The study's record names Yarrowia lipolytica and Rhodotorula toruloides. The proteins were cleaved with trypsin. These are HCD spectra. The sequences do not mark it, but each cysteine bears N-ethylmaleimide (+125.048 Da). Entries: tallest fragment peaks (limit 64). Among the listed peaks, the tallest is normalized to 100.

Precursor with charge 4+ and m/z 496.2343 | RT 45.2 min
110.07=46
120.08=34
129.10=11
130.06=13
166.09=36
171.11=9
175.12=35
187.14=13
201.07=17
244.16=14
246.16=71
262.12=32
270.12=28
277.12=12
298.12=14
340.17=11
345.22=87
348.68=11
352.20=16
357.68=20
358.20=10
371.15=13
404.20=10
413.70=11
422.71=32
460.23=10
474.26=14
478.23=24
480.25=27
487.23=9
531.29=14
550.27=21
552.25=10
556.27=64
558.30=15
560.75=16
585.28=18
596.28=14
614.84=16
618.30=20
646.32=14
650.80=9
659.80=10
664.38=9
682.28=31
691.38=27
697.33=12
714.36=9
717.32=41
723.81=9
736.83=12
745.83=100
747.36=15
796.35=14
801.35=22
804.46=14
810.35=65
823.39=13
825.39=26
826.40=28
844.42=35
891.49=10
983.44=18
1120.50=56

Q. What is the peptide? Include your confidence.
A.
- EWCRLSTHPTDGEVAR, probability 99%

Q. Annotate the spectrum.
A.
- 110.07: H immonium
- 171.11: internal-VA
- 175.12: y1
- 246.16: y2
- 298.12: b2-H2O
- 345.22: y3
- 371.15: internal-PTDG
- 413.70: y8-H2O++
- 422.71: y8++
- 474.26: y4
- 480.25: y13+++
- 531.29: y5
- 556.27: y14+++
- 560.75: b8-H2O++
- 585.28: y11++
- 618.30: b9++
- 646.32: y6
- 659.80: b10-H2O++
- 682.28: b4-H2O
- 717.32: b11-H2O++
- 745.83: b12-H2O++
- 747.36: y7
- 796.35: b5-NH3
- 810.35: b13-H2O++
- 825.39: y14-NH3++
- 826.40: y8-H2O
- 844.42: y8
- 983.44: b7-H2O
- 1120.50: b8-H2O